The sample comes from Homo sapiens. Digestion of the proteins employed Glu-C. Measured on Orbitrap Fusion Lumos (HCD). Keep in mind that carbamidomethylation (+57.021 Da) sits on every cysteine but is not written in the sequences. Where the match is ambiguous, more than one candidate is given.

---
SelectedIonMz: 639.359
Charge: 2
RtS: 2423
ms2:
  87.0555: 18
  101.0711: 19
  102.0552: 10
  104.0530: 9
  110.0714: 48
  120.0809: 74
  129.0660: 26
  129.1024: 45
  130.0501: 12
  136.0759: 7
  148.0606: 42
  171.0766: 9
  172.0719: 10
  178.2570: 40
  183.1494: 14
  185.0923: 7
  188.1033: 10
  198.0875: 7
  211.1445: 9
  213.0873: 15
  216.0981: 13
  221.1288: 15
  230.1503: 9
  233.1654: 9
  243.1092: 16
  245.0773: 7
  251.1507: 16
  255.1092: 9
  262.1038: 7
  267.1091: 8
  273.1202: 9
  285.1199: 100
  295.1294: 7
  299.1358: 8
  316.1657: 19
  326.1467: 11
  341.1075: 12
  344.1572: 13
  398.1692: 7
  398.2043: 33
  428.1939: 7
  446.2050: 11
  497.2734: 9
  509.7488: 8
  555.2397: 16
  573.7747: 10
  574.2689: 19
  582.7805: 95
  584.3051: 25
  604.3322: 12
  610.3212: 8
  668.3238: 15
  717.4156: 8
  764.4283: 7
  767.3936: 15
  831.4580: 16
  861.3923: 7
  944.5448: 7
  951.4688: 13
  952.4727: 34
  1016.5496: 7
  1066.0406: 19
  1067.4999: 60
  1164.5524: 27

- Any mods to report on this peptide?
  Negative.

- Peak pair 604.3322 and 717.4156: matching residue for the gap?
  Gap of 113.0834 observed, consistent with residue mass 113.0841 for leucine or isoleucine (L/I).

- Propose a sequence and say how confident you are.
  #1 VSFINIKTLNE - 99%

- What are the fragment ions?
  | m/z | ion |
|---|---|
| 120.0809 | imm F |
| 148.0606 | y1 |
| 316.1657 | b3-H2O |
| 87.0555 | imm N |
| 831.4580 | y7 |
| 130.0501 | y1-H2O |
| 604.3322 | y5 |
| 102.0552 | imm E |
| 717.4156 | y6 |
| 262.1038 | y2 |
| 944.5448 | y8 |
| 245.0773 | y2-NH3 |

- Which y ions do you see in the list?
  y1, y2, y5, y6, y7 and y8.

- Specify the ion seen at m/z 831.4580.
  Peak at m/z 831.4580, assigned y7: the last 7 residues (NIKTLNE), charge 1+.